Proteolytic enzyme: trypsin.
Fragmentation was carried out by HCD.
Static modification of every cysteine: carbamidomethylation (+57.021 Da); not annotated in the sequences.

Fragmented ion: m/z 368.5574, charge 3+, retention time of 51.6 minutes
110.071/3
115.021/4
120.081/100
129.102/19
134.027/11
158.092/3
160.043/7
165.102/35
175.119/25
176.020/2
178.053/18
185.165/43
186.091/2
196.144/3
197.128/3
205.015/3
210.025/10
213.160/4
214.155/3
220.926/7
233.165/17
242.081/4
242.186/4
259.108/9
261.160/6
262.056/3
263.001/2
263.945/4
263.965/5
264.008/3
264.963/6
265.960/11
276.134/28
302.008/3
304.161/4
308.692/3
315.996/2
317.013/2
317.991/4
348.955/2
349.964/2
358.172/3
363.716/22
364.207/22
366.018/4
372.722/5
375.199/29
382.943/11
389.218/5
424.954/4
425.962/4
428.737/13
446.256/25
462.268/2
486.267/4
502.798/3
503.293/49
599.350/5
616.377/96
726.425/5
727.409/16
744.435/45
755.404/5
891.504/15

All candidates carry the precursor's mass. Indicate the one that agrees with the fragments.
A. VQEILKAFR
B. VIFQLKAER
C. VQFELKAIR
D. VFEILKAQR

Option B. In terms of matched b and y ions, the counts are 3 for A, 12 for B, 3 for C and 2 for D.

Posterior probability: 0.99
Annotation:
- 175.119: y1
- 304.161: y2
- 375.199: y3
- 503.293: y4
- 616.377: y5
- 308.692: y5^2
- 744.435: y6
- 372.722: y6^2
- 891.504: y7
- 446.256: y7^2
- 502.798: y8^2
- 213.160: b2
- 158.092: y1-17
- 358.172: y3-17
- 486.267: y4-17
- 599.350: y5-17
- 726.425: y6-18
- 727.409: y6-17
- 363.716: y6-18^2
- 364.207: y6-17^2
- 185.165: a2
- 233.165: internal IF-28
- 242.186: internal LK
- 261.160: internal IF
- 276.134: internal FQ
- 389.218: internal IFQ
- 120.081: F immonium